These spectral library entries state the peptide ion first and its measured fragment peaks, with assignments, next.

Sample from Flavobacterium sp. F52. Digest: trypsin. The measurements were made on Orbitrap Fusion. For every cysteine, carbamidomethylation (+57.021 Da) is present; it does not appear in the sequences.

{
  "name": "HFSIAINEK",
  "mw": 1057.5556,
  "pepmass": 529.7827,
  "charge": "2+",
  "mz": [240.114,257.142,258.144,276.159,285.136,324.147,330.191,337.151,354.154,354.174,355.159,372.167,373.171,379.209,390.197,419.227,430.185,456.749,457.256,467.243,474.233,485.249,486.279,491.254,499.287,503.282,516.245,520.768,521.244,521.276,521.762,538.275,556.286,574.315,584.286,628.330,630.296,631.338,641.371,645.323,658.297,669.365,687.401,698.362,756.417,757.419,772.340,773.325,774.386,774.433,783.357,783.410,814.465,815.362,815.371,843.368,844.418,849.446,886.423,912.459,914.413,921.502,931.471,931.494],
  "abundance": [90,198,201,77,567,94,62,80,66,63,76,188,259,64,450,139,513,78,81,94,63,286,73,70,67,303,93,262,83,153,141,122,970,392,80,61,104,134,206,119,65,397,144,62,80,80,290,288,83,999,100,177,68,62,68,161,112,63,69,76,71,519,67,92],
  "assignment": ["","a2","y2-H2O","y2","b2","","","","b3-H2O","","","b3","y3-NH3","y7-NH3 2+","y3","internal FSIA","","","a4","b4-H2O","","b4","","","","y4","","","","parent-NH3 2+","","b5-H2O","b5","y5","","","","","a6","","","b6","y6","","y7-H2O","y7-NH3","","","","y7","","b7","","","","","","","","b8","","y8","",""]
}
Est. probability: 0.99

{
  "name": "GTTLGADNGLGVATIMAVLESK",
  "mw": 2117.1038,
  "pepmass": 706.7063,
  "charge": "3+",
  "mz": [234.145,268.165,355.200,363.188,364.205,373.207,415.237,439.214,457.203,458.221,461.725,468.290,471.228,476.272,483.219,501.264,505.764,511.215,522.794,528.241,530.269,555.310,569.239,575.338,585.258,587.313,600.833,605.808,606.308,611.282,614.807,627.344,646.376,662.352,667.301,681.322,684.326,689.029,690.396,691.388,730.334,770.326,771.345,771.397,777.415,780.405,787.361,810.402,864.451,864.963,868.434,890.497,900.445,921.447,939.457,940.431,957.461,959.466,991.546,1014.525,1056.516,1057.538,1062.588,1218.681],
  "abundance": [41,44,81,160,42,71,73,48,42,50,55,67,44,207,63,108,59,58,41,71,54,46,39,366,54,39,39,46,76,40,68,74,571,39,108,41,85,40,120,60,58,85,45,46,999,44,137,40,68,43,43,174,75,45,75,57,218,49,287,43,50,44,155,46],
  "assignment": ["y2","","b4-H2O","y3","","b4","internal IMAV","","","","","","","y4","","b6","","","y10-H2O 2+","","","","","y5","","","y12-H2O 2+","","","","","","y6","","","","","","","","b8","b9-NH3","","","y7","","b9","","y18-H2O 2+","","","y8","b10","","b11-H2O","b11-NH3","b11","","y9","","b12","","y10","y12"]
}
Est. probability: 0.99

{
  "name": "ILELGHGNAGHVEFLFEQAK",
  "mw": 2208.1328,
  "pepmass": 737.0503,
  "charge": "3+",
  "mz": [356.216,469.302,477.251,486.730,536.289,542.274,550.282,561.942,580.949,585.818,599.815,600.317,608.296,618.651,618.981,622.317,624.321,650.315,655.990,656.320,661.658,663.382,664.339,664.374,668.324,681.326,699.355,722.049,724.221,725.378,726.051,730.337,731.046,731.379,735.402,738.874,745.876,773.878,774.388,794.421,842.412,842.915,854.450,867.950,870.923,882.464,918.963,927.466,927.972,932.467,932.967,962.506,975.479,982.987,983.480,989.551,991.988,996.499,996.994,1011.512,1032.022,1041.504,1048.522,1110.581],
  "abundance": [552,160,94,135,284,73,999,97,167,112,246,445,100,107,186,468,166,114,148,203,739,127,519,217,79,163,607,94,88,98,73,82,299,799,184,252,133,278,315,153,374,470,71,121,915,260,99,170,604,78,103,193,137,86,267,69,963,91,140,300,81,77,146,257],
  "assignment": ["b3","b4","","","","","b11 2+","","","","b12 2+","","","y17 3+","y17 3+ 13C","y5","y10 2+","","","","y18 3+","b6","b13 2+","","","","y19 3+","","","","","","parent-H2O 3+","parent-NH3 3+","y6","","","y14 2+","","b15 2+","y15 2+","y15 2+ 13C","","b16 2+","y16 2+","y7","y17-NH3 2+","y17 2+","","b17 2+","b17 2+ 13C","b10","","y18-H2O 2+","y18-NH3 2+","","y18 2+","b18 2+","b18 2+ 13C","y8","b19 2+","","y19 2+","y9"]
}
Est. probability: 0.99

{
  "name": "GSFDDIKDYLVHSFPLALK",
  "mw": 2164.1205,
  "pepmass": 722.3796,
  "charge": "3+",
  "mz": [331.238,378.130,407.160,456.764,458.170,492.281,506.296,520.274,541.371,605.363,607.272,617.261,625.672,626.347,635.264,644.376,644.888,653.339,657.407,662.684,674.360,681.850,688.439,695.838,696.329,702.388,703.369,704.038,705.370,710.702,712.822,716.374,716.708,730.345,739.353,765.929,766.433,775.469,798.882,804.377,810.756,812.881,822.477,822.978,826.426,829.767,861.912,878.386,879.993,880.419,880.493,912.526,917.959,918.456,937.503,938.006,939.495,953.474,962.487,1010.509,1011.018,1011.532,1041.455,1154.535],
  "abundance": [145,175,94,441,130,89,155,91,408,108,126,121,228,96,176,143,156,110,98,90,412,93,224,310,181,260,187,98,111,118,112,546,890,93,141,249,503,999,115,122,111,240,106,217,102,203,171,133,149,124,206,600,93,123,289,454,119,248,100,167,371,161,142,115],
  "assignment": ["y3","internal FDD","b4","y8 2+","","","y9 2+","internal IKDY","y5","","a6","b6-H2O","","","b6","y11 2+","","","","","y17 3+","","y6","b12 2+","","","y18 3+","","","","","parent-H2O 3+","parent-NH3 3+","b13-H2O 2+","b13 2+","y13 2+","","y7","","b14-NH3 2+","","b14 2+","y14 2+","","","","","b8","y15 2+","","y15 2+ 13C","y8","b16 2+","b16 2+ 13C","y16 2+","y16 2+ 13C","","b17 2+","","","","","b9","b10"]
}
Est. probability: 0.99

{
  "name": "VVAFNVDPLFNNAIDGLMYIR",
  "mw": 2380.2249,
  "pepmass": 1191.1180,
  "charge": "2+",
  "mz": [262.116,270.182,288.202,333.156,404.231,417.252,449.212,451.262,451.300,495.251,499.244,499.252,514.262,531.292,546.289,547.248,547.288,553.310,559.316,582.306,584.313,584.321,588.273,602.361,608.341,613.330,629.291,630.357,659.301,681.350,683.357,685.300,711.345,728.362,745.383,746.425,752.405,753.382,780.430,788.389,818.924,820.423,867.434,869.439,876.933,881.451,882.453,888.417,938.486,951.379,955.524,980.524,983.491,991.566,1002.484,1054.593,1056.527,1086.036,1092.543,1174.591,1182.609,1183.588,1193.593,1279.638],
  "abundance": [62,57,82,62,59,75,99,178,57,157,81,81,138,271,81,170,158,58,81,482,87,78,84,157,383,253,62,755,85,66,83,62,58,96,999,68,79,72,58,81,140,73,277,83,57,164,269,100,55,57,117,241,98,93,111,56,220,137,135,65,248,86,303,115],
  "assignment": ["internal FN","b3","y2","internal AFN","","b4","","y3","","","","","b5-NH3","b5","","","","","","y4","","","","a6","","b6-NH3","","b6","","","","","","b7-NH3","b7","","y6","","","","y14 2+","","y7","","","","","","b9-NH3","","b9","y8","","","","","y18 2+","","","","parent-NH3 2+","","","y11"]
}
Est. probability: 0.99

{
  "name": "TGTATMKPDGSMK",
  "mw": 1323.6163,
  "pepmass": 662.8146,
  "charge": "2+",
  "mz": [224.103,242.116,260.126,270.108,278.152,285.167,287.137,299.135,313.156,331.157,357.138,382.195,396.185,404.197,412.182,414.196,422.206,432.206,433.220,461.215,484.707,487.252,488.732,497.737,515.750,519.218,524.252,527.231,533.256,545.236,552.769,555.785,563.245,574.773,575.274,575.773,580.748,583.782,589.294,603.779,612.290,616.275,624.782,632.292,632.806,634.285,640.797,641.315,641.803,644.804,645.793,653.807,674.347,691.341,744.365,762.382,769.415,893.420,895.420,903.422,994.465,1048.473,1065.509,1179.517],
  "abundance": [31,70,56,43,85,33,57,41,71,46,34,37,169,31,43,142,304,129,31,36,33,46,33,87,53,37,33,107,198,77,50,63,47,41,47,50,33,221,31,74,184,117,34,38,77,999,51,72,69,127,42,587,40,92,32,252,32,436,35,92,327,42,106,59],
  "assignment": ["","b3-H2O","b3","internal PDG","y2","","","","","b4","internal PDGS","","","y4-H2O","","b5-H2O","y4","b5","","","","","y9-H2O 2+","y9 2+","","y5-H2O","","","y10 2+","b6-H2O","","","b6","y11-H2O 2+","y11-NH3 2+","y11-NH3 2+ 13C","b12-H2O 2+","y11 2+","","y12-NH3 2+","y12 2+","y6-H2O","","","","y6","","","","","","parent-H2O 2+","","b7","y7-H2O","y7","","y8","","b9","y9","y10-NH3","y10",""]
}
Est. probability: 0.99